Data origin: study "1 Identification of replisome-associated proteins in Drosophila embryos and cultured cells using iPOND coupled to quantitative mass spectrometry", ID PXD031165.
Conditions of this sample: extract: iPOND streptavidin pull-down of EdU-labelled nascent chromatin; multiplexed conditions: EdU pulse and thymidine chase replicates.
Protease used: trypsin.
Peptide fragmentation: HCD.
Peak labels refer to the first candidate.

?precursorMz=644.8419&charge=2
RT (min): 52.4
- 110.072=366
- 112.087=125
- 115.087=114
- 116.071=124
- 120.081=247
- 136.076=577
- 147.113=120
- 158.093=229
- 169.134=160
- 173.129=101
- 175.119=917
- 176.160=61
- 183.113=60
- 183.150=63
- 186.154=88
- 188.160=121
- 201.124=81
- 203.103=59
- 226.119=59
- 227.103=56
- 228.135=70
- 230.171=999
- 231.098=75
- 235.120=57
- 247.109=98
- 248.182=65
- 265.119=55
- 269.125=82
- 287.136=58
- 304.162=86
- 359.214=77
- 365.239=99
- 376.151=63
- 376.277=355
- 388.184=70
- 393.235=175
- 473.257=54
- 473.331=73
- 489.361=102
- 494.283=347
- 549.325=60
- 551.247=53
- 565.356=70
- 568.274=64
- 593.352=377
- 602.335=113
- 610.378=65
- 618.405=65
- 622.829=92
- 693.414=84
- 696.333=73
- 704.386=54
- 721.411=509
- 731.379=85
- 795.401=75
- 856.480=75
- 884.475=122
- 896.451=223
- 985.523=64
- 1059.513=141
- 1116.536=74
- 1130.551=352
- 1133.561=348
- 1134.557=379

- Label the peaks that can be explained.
  175.119 [y(1)+ +R]; 304.162 [y(2)+ +E]; 568.274 [y(4)+ +YT]; 696.333 [y(5)+ +Q]; 795.401 [y(6)+ +V]; 896.451 [y(7)+ +T]; 393.235 [b(1)+ +[TMT6plex]-Y]; 494.283 [b(2)+ +T]; 593.352 [b(3)+ +V]; 721.411 [b(4)+ +Q]; 884.475 [b(5)+ +Y]; 985.523 [b(6)+ +T]; 158.093 [y(1)-NH3+]; 287.136 [y(2)-NH3+]; 388.184 [y(3)-NH3+]; 551.247 [y(4)-NH3+]; 704.386 [b(4)-NH3+]; 365.239 [a(1)+]; 565.356 [a(3)+]; 693.414 [a(4)+]; 856.480 [a(5)+]; 173.129 [internal TV-CO]; 183.113 [internal TV-H2O]; 201.124 [internal TV]; 203.103 [internal TE-CO]; 228.135 [internal VQ]; 231.098 [internal TE]; 247.109 [internal YT-H2O]; 265.119 [internal YT]; 112.087 [imm R-NH3]; 136.076 [imm Y]; 230.171 [whole tag]

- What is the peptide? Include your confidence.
  1. [TMT6plex]-YTVQYTER	99%